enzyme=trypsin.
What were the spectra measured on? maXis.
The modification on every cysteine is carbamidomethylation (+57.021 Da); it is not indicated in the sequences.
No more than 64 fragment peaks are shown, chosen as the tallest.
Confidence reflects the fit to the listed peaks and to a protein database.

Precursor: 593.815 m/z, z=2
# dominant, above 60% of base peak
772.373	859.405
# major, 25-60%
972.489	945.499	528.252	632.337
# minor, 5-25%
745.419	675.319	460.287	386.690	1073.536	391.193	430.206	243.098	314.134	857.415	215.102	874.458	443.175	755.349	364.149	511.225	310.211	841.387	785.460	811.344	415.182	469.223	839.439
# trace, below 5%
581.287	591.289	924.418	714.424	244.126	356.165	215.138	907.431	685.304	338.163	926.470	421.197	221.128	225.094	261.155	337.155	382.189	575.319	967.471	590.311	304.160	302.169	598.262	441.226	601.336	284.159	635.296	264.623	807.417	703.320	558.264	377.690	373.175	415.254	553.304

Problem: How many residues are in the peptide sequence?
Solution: A total of 10 residues.

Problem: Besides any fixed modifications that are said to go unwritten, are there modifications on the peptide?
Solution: No, there is none to report.

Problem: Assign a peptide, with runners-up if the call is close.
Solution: LTLSPFHSER - 0.99

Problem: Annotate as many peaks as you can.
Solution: y2 at 304.160; y3 at 391.193; y4 at 528.252; y5 at 675.319; y5++ at 338.163; y6 at 772.373; y6++ at 386.690; y7 at 859.405; y7++ at 430.206; y8 at 972.489; y9 at 1073.536; b2 at 215.138; b4 at 415.254; y4-NH3 at 511.225; y6-NH3 at 755.349; y7-H2O at 841.387; y7-H2O++ at 421.197; b3-H2O at 310.211; internal TLS-H2O at 284.159; internal TLS at 302.169; internal PFH at 382.189; internal SPFH at 469.223; internal PFHSE at 598.262

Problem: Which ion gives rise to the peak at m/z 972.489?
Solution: The peak at m/z 972.489 is assigned to y8, which represents the last 8 residues (LSPFHSER), charge 1+.

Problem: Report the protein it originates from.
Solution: 26S proteasome non-ATPase regulatory subunit 2 homolog A (RPN1A, Q9SIV2), residues 758 to 767.

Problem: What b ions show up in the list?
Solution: b2 and b4.

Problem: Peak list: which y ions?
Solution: y2, y3, y4, y5, y6, y7, y8 and y9.